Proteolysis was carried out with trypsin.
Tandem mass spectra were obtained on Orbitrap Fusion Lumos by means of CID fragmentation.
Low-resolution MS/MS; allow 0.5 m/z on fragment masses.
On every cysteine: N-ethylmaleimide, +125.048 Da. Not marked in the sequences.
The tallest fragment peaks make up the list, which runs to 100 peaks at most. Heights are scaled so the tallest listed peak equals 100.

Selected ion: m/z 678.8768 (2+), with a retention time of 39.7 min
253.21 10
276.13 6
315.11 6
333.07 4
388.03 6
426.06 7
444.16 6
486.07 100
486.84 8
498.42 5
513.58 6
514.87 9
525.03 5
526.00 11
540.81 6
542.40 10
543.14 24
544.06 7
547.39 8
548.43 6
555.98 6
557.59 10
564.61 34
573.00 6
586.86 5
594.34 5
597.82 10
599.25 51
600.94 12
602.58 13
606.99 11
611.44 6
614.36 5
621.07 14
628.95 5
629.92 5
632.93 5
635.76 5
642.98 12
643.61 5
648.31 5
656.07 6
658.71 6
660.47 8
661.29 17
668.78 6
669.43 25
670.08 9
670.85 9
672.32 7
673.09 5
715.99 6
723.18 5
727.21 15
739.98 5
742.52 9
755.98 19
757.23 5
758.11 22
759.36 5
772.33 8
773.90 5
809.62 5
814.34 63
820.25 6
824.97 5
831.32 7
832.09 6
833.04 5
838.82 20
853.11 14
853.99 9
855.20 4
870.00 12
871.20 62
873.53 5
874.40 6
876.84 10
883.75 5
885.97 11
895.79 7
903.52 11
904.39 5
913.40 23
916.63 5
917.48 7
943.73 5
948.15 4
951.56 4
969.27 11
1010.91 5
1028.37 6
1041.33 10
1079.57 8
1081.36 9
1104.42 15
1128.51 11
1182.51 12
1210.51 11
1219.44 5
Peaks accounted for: 276.13 [y2]; 486.07 [y4]; 599.25 [y5]; 727.21 [y6]; 814.34 [y7]; 913.40 [y8]; 1128.51 [y10]; 564.61 [y10++]; 444.16 [b4]; 543.14 [b5]; 758.11 [b7]; 871.20 [b8]; 1081.36 [b10]; 1182.51 [b11]; 426.06 [b4-H2O]; 544.06 [b5 13C]
Candidate peptides:
1. VESQVSQLPLTR (very high)
Modified residues: none | Monoisotopic mass: 1355.7409 Da | Matched intensity: 41% | Bond coverage: 8 of 11 | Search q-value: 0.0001 | Residues whose order the peaks leave open: V1-E2, S3-Q4, P9-L10